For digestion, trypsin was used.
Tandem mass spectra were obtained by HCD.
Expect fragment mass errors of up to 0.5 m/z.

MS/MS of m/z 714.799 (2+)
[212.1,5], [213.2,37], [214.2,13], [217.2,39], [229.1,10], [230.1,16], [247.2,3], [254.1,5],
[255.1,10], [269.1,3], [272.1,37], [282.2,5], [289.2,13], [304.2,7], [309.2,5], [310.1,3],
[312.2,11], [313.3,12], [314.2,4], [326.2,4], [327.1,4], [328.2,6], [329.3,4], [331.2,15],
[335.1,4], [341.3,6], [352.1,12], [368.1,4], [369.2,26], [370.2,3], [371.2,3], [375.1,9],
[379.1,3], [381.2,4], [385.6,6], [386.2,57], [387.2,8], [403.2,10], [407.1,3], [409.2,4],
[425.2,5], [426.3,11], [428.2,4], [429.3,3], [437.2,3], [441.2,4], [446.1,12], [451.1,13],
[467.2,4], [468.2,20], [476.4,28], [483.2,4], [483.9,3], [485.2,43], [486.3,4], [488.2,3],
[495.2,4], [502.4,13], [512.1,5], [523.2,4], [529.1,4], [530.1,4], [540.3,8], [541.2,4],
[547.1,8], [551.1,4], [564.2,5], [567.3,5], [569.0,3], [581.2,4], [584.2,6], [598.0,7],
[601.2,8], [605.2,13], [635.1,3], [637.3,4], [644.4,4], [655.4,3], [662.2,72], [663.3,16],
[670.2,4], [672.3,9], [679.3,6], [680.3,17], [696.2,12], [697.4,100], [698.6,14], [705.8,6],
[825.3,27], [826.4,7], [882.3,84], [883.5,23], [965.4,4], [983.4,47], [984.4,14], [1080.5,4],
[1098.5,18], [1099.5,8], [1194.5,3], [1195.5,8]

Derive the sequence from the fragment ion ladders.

For precursor m/z 714.799 and charge 2+: neutral mass 1427.583 Da.

y series from the C-terminal end, starting value H2O + H+ (19.018):
y2 304.2: +285.2 = possibly E + R, or V + W
y3 375.1: +70.9 = A
y4 476.4: +101.3 = T
y5 605.2: +128.8 = E
y6 662.2: +57.0 = G
y7 825.3: +163.1 = Y
y8 882.3: +57.0 = G
y9 983.4: +101.1 = T
y10 1098.5: +115.1 = D
Whole peptide (MH+) minus the last y ion: 330.1 = a gap, not read here

b series, reading in from the N-terminus, initial value a proton (1.007):
b2 217.2: +216.2 = possibly D + T, or E + S
b3 331.2: +114.0 = N
b4 446.1: +114.9 = D
b5 547.1: +101.0 = T

Putting the steps together: <216.2>NDTGYGETA<285.2>. This is not a full sequence.

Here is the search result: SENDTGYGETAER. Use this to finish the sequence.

Gap 216.2 -> SE (216.075)
Gap 285.2 -> ER (285.144)
The peptide's calculated mass is 1427.580 Da.

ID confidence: 0.99
Fragment assignments: 217.2 b2+, 304.2 y2+, 313.3 b3-H2O+, 331.2 b3+, 375.1 y3+, 428.2 b4-H2O+, 446.1 b4+, 476.4 y4+, 529.1 b5-H2O+, 547.1 b5+, 605.2 y5+, 662.2 y6+, 663.3 y6+ M+1, 825.3 y7+, 826.4 y7+ M+1, 882.3 y8+, 883.5 y8+ M+1, 965.4 y9-H2O+, 983.4 y9+, 984.4 y9+ M+1, 1080.5 y10-H2O+, 1098.5 y10+, 1099.5 y10+ M+1, 1194.5 y11-H2O+, 1195.5 y11-NH3+